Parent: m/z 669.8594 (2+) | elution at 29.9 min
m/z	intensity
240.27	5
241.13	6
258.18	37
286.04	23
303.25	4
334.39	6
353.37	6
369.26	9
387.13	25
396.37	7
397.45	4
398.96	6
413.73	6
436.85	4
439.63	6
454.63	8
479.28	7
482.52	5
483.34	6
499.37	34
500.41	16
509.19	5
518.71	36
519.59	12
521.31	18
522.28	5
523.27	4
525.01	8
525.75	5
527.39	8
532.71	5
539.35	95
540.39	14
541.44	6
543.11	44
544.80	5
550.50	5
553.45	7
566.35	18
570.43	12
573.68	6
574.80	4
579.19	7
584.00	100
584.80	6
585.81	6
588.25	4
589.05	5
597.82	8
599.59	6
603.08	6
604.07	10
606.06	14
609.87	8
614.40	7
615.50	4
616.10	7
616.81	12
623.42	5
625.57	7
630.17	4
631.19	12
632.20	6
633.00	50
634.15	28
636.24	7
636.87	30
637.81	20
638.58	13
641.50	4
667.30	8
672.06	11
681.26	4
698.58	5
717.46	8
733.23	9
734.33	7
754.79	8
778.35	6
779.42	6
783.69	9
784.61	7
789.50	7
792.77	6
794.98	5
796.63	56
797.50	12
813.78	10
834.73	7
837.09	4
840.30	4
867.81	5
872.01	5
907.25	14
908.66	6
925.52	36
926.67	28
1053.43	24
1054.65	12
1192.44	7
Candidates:
  (+57.02)-DLQEEPAPVRK 70%
  D(+57.02)LQEEPAPVRK 20%
The peaks do not settle the modification site.
From protein: Leucine-rich PPR motif-containing protein, mitochondrial (Lrpprc, Q6PB66); Location: 67-77
Ions assigned under the best match: {"a2": 258.18, "y2": 303.25, "y4": 499.37, "y4+i": 500.41, "y9^2": 527.39, "b4": 543.11, "y5": 570.43, "y10^2": 584.00, "y6": 667.30, "b5": 672.06, "y7": 796.63, "y7+i": 797.50, "b7": 840.30, "y8": 925.52, "y9": 1053.43}

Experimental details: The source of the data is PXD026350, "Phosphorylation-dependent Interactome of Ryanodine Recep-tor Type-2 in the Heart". The sample was sourced from Mus musculus. The study maps proteins that bind the cardiac ryanodine receptor RyR2 in mouse ventricles and asks how phosphorylation at serine 2814 changes these interactions. Wild-type ventricular lysates were pulled down with anti-RyR2 antibody, IgG isotype control or beads only. Parallel anti-RyR2 pull-downs were done from wild-type, S2814A (non-phosphorylatable) and S2814D (phosphomimetic) knock-in mice. Recorded for this sample: material: heart ventricle lysate. Digested with trypsin. The peptide ions were fragmented by CID; the mass spectrometer was LTQ Orbitrap Discovery. The fragment scans are low resolution (about ±0.5 m/z).